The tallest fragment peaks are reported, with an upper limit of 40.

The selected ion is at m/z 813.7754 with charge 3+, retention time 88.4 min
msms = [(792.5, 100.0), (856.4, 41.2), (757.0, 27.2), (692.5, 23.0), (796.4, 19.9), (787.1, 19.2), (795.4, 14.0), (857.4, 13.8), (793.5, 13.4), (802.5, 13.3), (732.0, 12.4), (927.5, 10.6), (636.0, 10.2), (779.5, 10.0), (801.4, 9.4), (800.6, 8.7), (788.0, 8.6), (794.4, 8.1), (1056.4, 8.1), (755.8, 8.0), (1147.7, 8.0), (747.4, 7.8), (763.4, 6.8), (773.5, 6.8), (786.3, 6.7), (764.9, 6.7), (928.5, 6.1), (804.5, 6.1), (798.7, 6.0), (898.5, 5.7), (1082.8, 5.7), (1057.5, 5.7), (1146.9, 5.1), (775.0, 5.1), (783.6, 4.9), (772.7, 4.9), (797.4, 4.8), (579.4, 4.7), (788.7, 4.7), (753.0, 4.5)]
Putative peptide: VHDTIHLLLDLLEAPDPASLEK
Conf.: 0.90
Chemical formula: C110H179N27O35 | Intensity explained: 54% | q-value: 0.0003 | Observed mass: 2438.304 Da | Order not shown by the fragments: V1-L8, L9-D10, P15-D16, P17-L20, E21-K22
Peaks accounted for:
- 856.4: y8
- 927.5: y9 +A
- 1056.4: y10 +E
- 755.8: y14^2+
- 579.4: b10^2+
- 636.0: b11^2+ +L
- 692.5: b12^2+ +L
- 757.0: b13^2+ +E
- 792.5: b14^2+ +A
- 898.5: b16^2+ +PD
- 1082.8: b20^2+
- 857.4: y8 iso1
- 928.5: y9 iso1
- 1057.5: y10 iso1

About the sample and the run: Only two runs are present: one labelled as a control and one labelled 'PDSSalt', probably a salt treatment or a different sample type. Proteins were subjected to digestion with trypsin. Method used for fragmentation: CID. Expect fragment mass errors of up to 0.5 m/z.